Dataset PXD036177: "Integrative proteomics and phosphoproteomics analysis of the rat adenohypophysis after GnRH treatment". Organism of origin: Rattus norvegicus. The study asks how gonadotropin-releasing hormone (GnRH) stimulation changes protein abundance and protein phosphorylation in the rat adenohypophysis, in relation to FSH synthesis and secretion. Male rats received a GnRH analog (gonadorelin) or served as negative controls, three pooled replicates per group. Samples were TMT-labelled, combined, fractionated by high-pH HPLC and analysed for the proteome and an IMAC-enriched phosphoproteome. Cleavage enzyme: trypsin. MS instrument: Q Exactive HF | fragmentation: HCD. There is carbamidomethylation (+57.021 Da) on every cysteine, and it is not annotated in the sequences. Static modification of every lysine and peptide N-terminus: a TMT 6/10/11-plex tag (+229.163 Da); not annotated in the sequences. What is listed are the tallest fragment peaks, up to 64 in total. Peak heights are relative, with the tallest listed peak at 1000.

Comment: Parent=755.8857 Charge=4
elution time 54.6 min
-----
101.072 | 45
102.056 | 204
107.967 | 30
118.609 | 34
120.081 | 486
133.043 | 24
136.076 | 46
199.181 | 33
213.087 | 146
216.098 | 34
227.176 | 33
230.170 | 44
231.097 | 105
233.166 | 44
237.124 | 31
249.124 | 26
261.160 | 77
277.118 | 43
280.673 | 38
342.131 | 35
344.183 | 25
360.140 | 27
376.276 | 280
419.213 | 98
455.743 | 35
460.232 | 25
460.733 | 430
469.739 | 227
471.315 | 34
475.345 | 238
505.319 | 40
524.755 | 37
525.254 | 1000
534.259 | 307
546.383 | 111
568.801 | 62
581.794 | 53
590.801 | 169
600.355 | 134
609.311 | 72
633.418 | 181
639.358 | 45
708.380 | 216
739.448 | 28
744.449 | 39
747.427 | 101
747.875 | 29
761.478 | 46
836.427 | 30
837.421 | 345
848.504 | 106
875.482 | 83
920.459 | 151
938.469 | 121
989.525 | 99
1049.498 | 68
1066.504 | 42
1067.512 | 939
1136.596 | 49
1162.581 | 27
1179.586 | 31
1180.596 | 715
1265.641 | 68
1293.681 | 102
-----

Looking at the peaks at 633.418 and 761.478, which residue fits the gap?
Taking the difference yields 128.060, in agreement with glutamine (Q), residue mass 128.059.

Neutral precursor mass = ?
Take the m/z, subtract 1.00728, multiply what remains by 4, and you get 3019.514 Da.

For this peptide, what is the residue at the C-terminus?
That is lysine (K).

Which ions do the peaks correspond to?
y1 +K = 376.276 | y2 +V = 475.345 | y3 +A = 546.383 | y4 +S = 633.418 | y5 +Q = 761.478 | y6 +S = 848.504 | b2 +LQ = 471.315 | b3 +E = 600.355 | b4 +F = 747.427 | b5 +Q = 875.482 | b6 +N = 989.525 | b7 +F = 1136.596 | b8 +E = 1265.641 | y5-NH3 = 744.449 | imm Q = 101.072 | imm E = 102.056 | imm F = 120.081 | imm C(cam) = 133.043 | intact tag = 230.170

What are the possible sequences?
LQEFQNFEQTFEECISQSAVK
Posterior probability: 99%
Competing matches: nothing close

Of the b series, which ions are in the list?
b2, b3, b4, b5, b6, b7 and b8.

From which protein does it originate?
Mitofusin-1 (Mfn1, Q8R4Z9), residues 314 to 334.

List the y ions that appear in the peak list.
y1, y2, y3, y4, y5 and y6.

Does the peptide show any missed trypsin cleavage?
There are none.